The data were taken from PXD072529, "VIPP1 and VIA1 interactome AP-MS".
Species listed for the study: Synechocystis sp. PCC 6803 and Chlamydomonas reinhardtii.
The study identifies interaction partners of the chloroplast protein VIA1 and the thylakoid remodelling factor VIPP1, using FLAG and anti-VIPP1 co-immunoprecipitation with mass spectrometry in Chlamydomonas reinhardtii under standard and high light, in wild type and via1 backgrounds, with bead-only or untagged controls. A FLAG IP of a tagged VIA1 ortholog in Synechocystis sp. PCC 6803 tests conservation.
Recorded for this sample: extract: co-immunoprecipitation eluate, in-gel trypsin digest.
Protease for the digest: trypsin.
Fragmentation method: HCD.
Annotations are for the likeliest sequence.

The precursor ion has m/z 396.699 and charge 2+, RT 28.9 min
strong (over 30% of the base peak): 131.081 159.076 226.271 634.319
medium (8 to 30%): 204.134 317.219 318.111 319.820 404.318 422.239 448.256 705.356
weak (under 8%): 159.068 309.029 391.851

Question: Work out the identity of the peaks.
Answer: 204.13 [y2 +GK]; 317.22 [y3 +L]; 448.26 [y4 +M]; 634.32 [y6 +GE]; 705.36 [y7 +A]; 159.08 [b2 +SA]; 131.08 [a2]; 318.11 [internal-GEM]

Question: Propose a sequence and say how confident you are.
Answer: SAGEMLGK (prob. 99%)